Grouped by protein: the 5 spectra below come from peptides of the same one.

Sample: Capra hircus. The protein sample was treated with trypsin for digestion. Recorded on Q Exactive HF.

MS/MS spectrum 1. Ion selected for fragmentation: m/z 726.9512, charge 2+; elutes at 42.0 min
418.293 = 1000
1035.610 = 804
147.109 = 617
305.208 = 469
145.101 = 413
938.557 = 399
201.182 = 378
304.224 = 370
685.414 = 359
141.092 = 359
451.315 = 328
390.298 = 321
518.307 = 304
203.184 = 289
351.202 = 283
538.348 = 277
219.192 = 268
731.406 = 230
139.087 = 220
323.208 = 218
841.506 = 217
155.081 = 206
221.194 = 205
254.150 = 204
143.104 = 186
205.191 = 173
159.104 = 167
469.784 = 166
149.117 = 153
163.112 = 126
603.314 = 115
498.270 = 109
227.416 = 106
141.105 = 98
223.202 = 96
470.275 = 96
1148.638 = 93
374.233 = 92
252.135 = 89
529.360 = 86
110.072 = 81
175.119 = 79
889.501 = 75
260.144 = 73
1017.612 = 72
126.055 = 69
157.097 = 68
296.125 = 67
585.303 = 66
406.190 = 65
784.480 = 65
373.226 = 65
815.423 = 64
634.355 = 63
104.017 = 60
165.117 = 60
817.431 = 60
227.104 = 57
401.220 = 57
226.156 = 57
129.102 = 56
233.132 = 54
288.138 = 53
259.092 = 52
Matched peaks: int. PPG at 252.14, int. PGV at 254.15, intact tag at 305.21, int. PPGV at 351.20, a1 at 390.30, b1 at 418.29, y1 at 451.32, y6++ at 469.78, int. PPGVF at 498.27, y7++ at 518.31, y2 at 538.35, int. PPGVFS at 585.30, y3 at 685.41, y4 at 784.48, y5 at 841.51, y6 at 938.56, y7 at 1035.61
Proposed peptides:
#1 [+304.2054]-IPPGVFSK[+304.2054], 0.99

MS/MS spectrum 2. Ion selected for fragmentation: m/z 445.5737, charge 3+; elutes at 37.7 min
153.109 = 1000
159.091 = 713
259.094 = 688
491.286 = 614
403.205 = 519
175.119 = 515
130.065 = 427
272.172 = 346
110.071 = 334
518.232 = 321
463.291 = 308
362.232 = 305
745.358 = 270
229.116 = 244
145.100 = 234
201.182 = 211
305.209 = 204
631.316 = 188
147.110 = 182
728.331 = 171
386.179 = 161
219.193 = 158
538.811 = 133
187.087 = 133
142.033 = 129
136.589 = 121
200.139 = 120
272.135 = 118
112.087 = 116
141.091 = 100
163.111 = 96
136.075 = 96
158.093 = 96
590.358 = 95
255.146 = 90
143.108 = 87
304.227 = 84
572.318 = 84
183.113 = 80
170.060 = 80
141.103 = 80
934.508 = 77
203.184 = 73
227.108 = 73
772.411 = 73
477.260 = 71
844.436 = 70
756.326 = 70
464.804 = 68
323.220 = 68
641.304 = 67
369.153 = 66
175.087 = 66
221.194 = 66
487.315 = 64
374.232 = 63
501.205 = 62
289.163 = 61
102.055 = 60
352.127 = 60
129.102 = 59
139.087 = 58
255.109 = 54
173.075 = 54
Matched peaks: imm. R-NH3 at 112.09, y1-NH3 at 158.09, imm. W at 159.09, y1 at 175.12, y2-NH3 at 272.14, y2 at 289.16, y3-NH3 at 386.18, y3 at 403.21, y4-NH3 at 501.21, y4 at 518.23, b2 at 590.36, y5 at 631.32, y6-NH3 at 728.33, y6 at 745.36
Proposed peptides:
#1 [+304.2054]-WVNLDNNR, 0.99

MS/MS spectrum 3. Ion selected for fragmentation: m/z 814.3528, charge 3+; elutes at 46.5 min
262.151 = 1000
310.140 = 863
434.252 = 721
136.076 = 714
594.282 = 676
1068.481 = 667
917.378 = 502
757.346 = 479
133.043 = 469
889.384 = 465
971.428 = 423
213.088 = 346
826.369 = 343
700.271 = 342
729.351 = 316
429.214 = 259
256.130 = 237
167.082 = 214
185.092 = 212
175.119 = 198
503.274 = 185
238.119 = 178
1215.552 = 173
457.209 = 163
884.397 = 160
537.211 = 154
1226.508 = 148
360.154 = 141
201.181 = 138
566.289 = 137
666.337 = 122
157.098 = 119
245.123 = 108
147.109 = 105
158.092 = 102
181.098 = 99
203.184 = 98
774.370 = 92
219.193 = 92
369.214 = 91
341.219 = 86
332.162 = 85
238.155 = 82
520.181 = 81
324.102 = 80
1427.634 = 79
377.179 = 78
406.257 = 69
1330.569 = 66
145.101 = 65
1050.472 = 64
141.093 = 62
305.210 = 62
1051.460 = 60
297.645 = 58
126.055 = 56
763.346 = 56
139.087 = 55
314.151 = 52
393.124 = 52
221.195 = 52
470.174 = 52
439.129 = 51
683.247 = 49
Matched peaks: imm. C(cam) at 133.04, imm. Y at 136.08, int. PS-CO at 157.10, y1-NH3 at 158.09, int. PS-H2O at 167.08, y1 at 175.12, int. PS at 185.09, int. PD at 213.09, int. PSA-H2O at 238.12, y2-NH3 at 245.12, int. PSA at 256.13, y2 at 262.15, int. PPD at 310.14, int. FPS-H2O at 314.15, int. C[+57.0215]Y at 324.10, int. FPS at 332.16, y3-NH3 at 360.15, int. PSAL at 369.21, y3 at 377.18, a1 at 406.26, b1 at 434.25, int. YC[+57.0215]D at 439.13, int. PPDF at 457.21, int. C[+57.0215]PPD at 470.17, y4-NH3 at 520.18, y4 at 537.21, a2 at 566.29, b2 at 594.28, y5-NH3 at 683.25, y5 at 700.27, a3 at 729.35, b3 at 757.35, y7 at 884.40, a4 at 889.38, b4 at 917.38, y8 at 971.43, y9-H2O at 1050.47, y9-NH3 at 1051.46, y9 at 1068.48, y10 at 1215.55, b7 at 1226.51, y11 at 1330.57, y12 at 1427.63
Proposed peptides:
#1 [+304.2054]-EC[+57.0215]YC[+57.0215]PPDFPSALYC[+57.0215]DSR, 0.99

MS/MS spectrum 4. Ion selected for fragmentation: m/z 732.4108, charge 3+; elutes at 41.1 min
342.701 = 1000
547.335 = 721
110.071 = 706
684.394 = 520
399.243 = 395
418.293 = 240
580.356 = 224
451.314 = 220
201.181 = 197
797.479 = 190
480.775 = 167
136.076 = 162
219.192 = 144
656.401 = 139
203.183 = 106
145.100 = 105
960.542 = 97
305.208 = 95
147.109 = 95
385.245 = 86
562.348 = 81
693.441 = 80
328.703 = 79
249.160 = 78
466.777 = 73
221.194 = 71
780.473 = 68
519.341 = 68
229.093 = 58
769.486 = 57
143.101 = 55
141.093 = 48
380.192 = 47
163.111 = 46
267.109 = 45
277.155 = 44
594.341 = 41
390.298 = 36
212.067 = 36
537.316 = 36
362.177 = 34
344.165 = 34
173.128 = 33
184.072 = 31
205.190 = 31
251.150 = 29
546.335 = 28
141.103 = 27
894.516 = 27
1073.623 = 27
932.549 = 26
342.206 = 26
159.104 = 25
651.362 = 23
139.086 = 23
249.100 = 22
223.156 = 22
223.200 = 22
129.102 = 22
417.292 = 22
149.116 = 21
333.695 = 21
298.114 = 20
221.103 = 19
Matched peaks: imm. H at 110.07, imm. Y at 136.08, int. HL-CO at 223.16, int. NN at 229.09, int. LY-CO at 249.16, int. HL at 251.15, int. EH at 267.11, int. LY at 277.16, intact tag at 305.21, b3-H2O++ at 333.70, b3++ at 342.70, int. EHL at 380.19, a1 at 390.30, b4++ at 399.24, b1 at 418.29, y1 at 451.31, b5++ at 480.78, a2 at 519.34, b6++ at 537.32, b2 at 547.34, y2-H2O at 562.35, y2 at 580.36, b7++ at 594.34, b8++ at 651.36, a3 at 656.40, b3 at 684.39, y3 at 693.44, a4 at 769.49, y4 at 780.47, b4 at 797.48, y5 at 894.52, a5 at 932.55, b5 at 960.54, b6 at 1073.62
Proposed peptides:
#1 [+304.2054]-LEHLYLNNNSIEK[+304.2054], 0.99

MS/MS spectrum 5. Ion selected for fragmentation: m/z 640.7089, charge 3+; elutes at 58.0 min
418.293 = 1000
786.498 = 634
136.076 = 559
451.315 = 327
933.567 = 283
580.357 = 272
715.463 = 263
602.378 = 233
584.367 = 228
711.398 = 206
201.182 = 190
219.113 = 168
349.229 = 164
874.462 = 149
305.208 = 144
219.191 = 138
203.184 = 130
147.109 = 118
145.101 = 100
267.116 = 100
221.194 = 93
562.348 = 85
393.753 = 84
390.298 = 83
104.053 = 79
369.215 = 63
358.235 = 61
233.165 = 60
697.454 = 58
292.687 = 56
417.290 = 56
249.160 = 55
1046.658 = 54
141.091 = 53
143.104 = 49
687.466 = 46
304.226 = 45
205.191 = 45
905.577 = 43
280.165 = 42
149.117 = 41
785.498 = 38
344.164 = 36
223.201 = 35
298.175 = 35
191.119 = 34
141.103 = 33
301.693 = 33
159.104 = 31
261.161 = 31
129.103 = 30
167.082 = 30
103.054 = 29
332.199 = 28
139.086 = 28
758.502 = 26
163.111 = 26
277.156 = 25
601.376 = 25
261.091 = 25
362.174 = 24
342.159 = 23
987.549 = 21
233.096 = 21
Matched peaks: imm. M at 104.05, imm. Y at 136.08, int. AF-CO at 191.12, int. AF at 219.11, int. ME-CO at 233.10, int. FL-CO at 233.17, int. LY-CO at 249.16, int. ME at 261.09, int. FL at 261.16, int. LY at 277.16, int. PSL-H2O at 280.17, int. PSL at 298.18, a1 at 390.30, b1 at 418.29, y1 at 451.32, y2-H2O at 562.35, y2 at 580.36, b3-H2O at 584.37, b3 at 602.38, a4 at 687.47, b4-H2O at 697.45, y3 at 711.40, b4 at 715.46, a5 at 758.50, b5 at 786.50, y4 at 874.46, a6 at 905.58, b6 at 933.57, y5 at 987.55, b7 at 1046.66
Proposed peptides:
#1 [+304.2054]-LPSLAFLYMEK[+304.2054], 0.99

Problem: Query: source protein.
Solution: Proline and arginine rich end leucine rich repeat protein (PRELP, A0A8C2R371).

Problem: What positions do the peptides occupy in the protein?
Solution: ECYCPPDFPSALYCDSR (74-90), WVNLDNNR (128-135), LPSLAFLYMEK (147-157), IPPGVFSK (184-191), LEHLYLNNNSIEK (354-366).

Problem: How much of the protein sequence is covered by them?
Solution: They cover 13% of the protein, 57 of its 423 residues.